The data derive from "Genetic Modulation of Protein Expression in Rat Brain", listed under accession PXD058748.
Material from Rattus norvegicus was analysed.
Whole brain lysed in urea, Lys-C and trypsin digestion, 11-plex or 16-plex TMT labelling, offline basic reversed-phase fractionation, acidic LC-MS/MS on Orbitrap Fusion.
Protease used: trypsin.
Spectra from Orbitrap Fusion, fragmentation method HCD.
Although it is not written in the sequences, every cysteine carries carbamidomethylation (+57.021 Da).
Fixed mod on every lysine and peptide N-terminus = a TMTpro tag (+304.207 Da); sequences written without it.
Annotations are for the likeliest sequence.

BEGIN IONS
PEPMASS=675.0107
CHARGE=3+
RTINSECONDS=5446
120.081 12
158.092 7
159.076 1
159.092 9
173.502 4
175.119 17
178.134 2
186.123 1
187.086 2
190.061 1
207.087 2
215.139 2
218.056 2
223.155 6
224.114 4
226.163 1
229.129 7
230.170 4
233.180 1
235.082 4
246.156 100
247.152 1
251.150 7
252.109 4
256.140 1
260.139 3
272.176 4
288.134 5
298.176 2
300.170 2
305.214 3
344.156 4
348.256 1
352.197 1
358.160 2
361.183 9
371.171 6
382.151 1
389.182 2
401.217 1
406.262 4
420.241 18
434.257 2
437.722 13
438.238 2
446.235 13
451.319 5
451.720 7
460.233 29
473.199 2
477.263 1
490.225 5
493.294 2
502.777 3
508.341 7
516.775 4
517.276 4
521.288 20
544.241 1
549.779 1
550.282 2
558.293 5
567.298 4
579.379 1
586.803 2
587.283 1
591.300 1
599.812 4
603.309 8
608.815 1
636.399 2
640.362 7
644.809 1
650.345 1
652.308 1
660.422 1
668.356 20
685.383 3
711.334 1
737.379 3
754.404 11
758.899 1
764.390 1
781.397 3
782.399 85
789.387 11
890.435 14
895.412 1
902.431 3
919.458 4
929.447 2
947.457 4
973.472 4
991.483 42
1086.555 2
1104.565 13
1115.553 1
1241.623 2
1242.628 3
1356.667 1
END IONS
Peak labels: 175.119 is y1 +R | 246.156 is y2 +A | 361.183 is y3 +D | 490.225 is y4 +E | 603.309 is y5 +L | 789.387 is y6 +W | 890.435 is y7 +T | 991.483 is y8 +T | 1104.565 is y9 +L | 1241.623 is y10 +H | 420.241 is b1 +D | 521.288 is b2 +T | 668.356 is b3 +F | 782.399 is b4 +N | 919.458 is b5 +H | 460.233 is b5²⁺ | 516.775 is b6²⁺ +L | 567.298 is b7²⁺ +T | 158.092 is y1-NH3 | 229.129 is y2-NH3 | 344.156 is y3-NH3 | 473.199 is y4-NH3 | 973.472 is y8-H2O | 1086.555 is y9-H2O | 650.345 is b3-H2O | 764.390 is b4-H2O | 902.431 is b5-NH3 | 451.720 is b5-NH3²⁺ | 558.293 is b7-H2O²⁺ | 608.815 is b8-H2O²⁺ | 493.294 is a2 | 640.362 is a3 | 754.404 is a4 | 215.139 is int(LT) | 223.155 is int(HL-CO) | 224.114 is int(NH-CO) | 251.150 is int(HL) | 252.109 is int(NH) | 260.139 is int(TW-CO) | 272.176 is int(WL-CO) | 288.134 is int(TW) | 300.170 is int(WL) | 352.197 is int(HLT) | 358.160 is int(LED) | 371.171 is int(TTW-H2O) | 389.182 is int(TTW) | 401.217 is int(TWL) | 544.241 is int(WLED) | 120.081 is imm(F) | 159.092 is imm(W) | 305.214 is whole tag | 517.276 is b6²⁺ isotope | 1242.628 is y10 isotope
Likeliest peptide: DTFNHLTTWLEDAR
Estimated probability: 99%
Close rivals: -
Formula: C84[13C]7H136N22[15N]2O28; Calculated mass: 2022.0131 Da; Error: -1.4 ppm; Observed mass: 2022.010 Da